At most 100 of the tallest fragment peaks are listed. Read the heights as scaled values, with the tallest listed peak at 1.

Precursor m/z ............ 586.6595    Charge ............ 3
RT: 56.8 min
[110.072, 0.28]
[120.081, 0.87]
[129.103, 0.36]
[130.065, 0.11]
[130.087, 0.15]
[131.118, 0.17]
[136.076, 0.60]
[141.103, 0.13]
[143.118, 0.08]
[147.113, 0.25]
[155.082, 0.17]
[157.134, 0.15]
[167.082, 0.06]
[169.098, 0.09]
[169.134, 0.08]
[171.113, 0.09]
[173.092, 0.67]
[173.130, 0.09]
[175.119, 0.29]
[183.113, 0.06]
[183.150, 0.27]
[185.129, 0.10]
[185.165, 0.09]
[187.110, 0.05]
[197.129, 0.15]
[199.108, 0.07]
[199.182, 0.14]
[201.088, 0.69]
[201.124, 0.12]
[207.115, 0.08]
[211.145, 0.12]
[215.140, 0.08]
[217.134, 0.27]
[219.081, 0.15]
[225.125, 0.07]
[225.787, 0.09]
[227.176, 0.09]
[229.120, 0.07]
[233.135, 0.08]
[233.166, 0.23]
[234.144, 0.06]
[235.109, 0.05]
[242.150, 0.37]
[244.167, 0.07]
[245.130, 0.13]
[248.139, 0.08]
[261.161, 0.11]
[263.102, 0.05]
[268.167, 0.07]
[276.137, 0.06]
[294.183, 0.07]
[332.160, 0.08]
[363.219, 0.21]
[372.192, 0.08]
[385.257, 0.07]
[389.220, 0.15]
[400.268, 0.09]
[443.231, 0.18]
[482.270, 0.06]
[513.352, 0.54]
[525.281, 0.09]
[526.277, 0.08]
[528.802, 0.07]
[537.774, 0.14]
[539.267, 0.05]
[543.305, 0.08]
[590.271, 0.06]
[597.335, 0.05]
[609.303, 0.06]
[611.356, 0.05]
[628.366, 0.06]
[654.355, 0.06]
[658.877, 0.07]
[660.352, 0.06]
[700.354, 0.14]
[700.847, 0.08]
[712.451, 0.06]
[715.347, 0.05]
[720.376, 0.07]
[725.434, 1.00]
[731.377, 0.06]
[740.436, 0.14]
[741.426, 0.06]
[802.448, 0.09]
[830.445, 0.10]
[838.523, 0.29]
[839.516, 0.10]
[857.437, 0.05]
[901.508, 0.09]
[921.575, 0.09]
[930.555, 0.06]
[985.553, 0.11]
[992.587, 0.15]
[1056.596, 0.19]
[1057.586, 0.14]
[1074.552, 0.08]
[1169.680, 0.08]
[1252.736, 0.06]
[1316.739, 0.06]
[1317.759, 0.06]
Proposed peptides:
1) AELQFLAM[Oxidation]LPDLRPK (very high, 99%)
Modifications: oxidation on M8
Cleavages seen: 12 of 14
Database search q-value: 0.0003
Observed mass: 1756.957 Da
Stretches of unproven order: A1-E2, P10-D11
Interpreted peaks:
120.081	imm F
129.103	y1-H2O
130.087	y1-NH3
147.113	y1
173.092	a2
201.088	b2
244.167	y2
363.219	y6++
389.220	LQF internal
400.268	y3
482.270	y12+++
513.352	y4
528.802	y9++
611.356	y5-NH3
658.877	y11++
725.434	y6
838.523	y7
985.553	y8
992.587	y9-CH4SO
1056.596	y9
1169.680	y10
1316.739	y11

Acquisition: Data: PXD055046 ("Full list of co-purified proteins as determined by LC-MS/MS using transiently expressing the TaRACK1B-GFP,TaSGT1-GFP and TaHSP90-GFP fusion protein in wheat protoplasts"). The biological source of the sample is Triticum aestivum. Recorded for this sample: material: protoplasts; genotype: transient expression of TaSGT1-GFP; treatment: bait TaSGT1-GFP; time: 16 h after transfection; extract: immunoprecipitation eluate. The enzyme used for digestion was trypsin. The peptide ions were fragmented by HCD.